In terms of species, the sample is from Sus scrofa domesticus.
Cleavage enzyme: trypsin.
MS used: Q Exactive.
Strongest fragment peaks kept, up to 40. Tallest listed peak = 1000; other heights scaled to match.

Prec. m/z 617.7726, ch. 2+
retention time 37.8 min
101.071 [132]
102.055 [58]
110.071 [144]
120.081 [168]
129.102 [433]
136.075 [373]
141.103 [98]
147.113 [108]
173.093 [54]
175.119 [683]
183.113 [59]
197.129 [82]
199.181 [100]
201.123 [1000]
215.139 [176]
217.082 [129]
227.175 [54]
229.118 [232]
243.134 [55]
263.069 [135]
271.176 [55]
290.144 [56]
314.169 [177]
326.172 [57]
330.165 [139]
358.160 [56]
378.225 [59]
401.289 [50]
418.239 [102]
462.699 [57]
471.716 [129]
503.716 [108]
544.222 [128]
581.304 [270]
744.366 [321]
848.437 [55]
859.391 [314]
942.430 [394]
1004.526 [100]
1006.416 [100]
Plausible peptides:
  DIM[Oxidation]DYYKDR	confident, 99%
Bond coverage: 7 of 8
Observed mass: 1233.531 Da
Order taken from the database: D1-I2
Fragment annotation:
- Imm-Y, 136.075
- y1, 175.119
- a2, 201.123
- b2, 229.118
- internal M[Oxidation]D, 263.069
- y2, 290.144
- y3, 418.239
- y7-CH4SO++, 471.716
- y7++, 503.716
- y4, 581.304
- y5, 744.366
- y6, 859.391
- y7-CH4SO, 942.430
- y7, 1006.416